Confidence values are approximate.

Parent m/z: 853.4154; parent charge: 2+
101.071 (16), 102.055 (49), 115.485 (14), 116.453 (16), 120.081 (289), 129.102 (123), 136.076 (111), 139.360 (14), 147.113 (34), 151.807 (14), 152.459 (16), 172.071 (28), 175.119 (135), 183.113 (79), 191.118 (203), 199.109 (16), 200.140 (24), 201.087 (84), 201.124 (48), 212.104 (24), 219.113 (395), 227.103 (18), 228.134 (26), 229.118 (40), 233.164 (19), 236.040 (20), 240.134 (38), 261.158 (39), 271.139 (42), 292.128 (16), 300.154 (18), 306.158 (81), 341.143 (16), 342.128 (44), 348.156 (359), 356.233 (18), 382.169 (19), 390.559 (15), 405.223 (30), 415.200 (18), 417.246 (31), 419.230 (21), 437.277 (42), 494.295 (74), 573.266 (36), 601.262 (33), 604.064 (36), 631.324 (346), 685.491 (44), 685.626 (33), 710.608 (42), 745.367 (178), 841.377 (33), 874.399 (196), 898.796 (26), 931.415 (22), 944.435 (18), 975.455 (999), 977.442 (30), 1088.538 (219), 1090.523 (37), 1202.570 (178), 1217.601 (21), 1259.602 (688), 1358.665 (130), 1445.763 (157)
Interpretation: FAEVGNITENPEVMR
Match confidence: 99%
Calculated monoisotopic mass: 1704.8141 Da | Precursor error: +1.2 ppm | Share of listed intensity explained: 78% | Backbone bonds with an ion: 12 of 14 | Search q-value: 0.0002 | From protein: adenine phosphoribosyltransferase (Tb07.43M14.180, Q57V32) | Location: 42-56 | Organism: Trypanosoma brucei
Explained peaks:
102.055 → immonium E
120.081 → immonium F
172.071 → int(GN)
175.119 → y1+
191.118 → a2+
199.109 → int(PE-CO)
200.140 → int(NI-CO)
201.087 → int(AE)
201.124 → int(EV-CO)
212.104 → int(NP)
219.113 → b2+
227.103 → int(PE)
228.134 → int(NI)
229.118 → int(EV)
271.139 → int(VGN)
300.154 → int(AEV)
306.158 → y2+
341.143 → int(ENP)
348.156 → b3+
405.223 → y3+
601.262 → b6-NH3+
631.324 → y5+
745.367 → y6+
874.399 → y7+
944.435 → b9-NH3+
975.455 → y8+
1088.538 → y9+
1202.570 → y10+
1259.602 → y11+
1358.665 → y12+

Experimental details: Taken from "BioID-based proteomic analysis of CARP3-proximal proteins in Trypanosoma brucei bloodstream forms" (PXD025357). The sample was sourced from Trypanosoma brucei. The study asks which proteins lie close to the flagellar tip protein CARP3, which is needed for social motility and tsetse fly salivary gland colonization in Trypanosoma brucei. The sample: material: cells; time: bloodstream form. The peptides come from proteins digested with trypsin. Instrument used: Q Exactive. Multiply charged fragments may be listed at their singly charged m/z, since the data were charge-deconvoluted.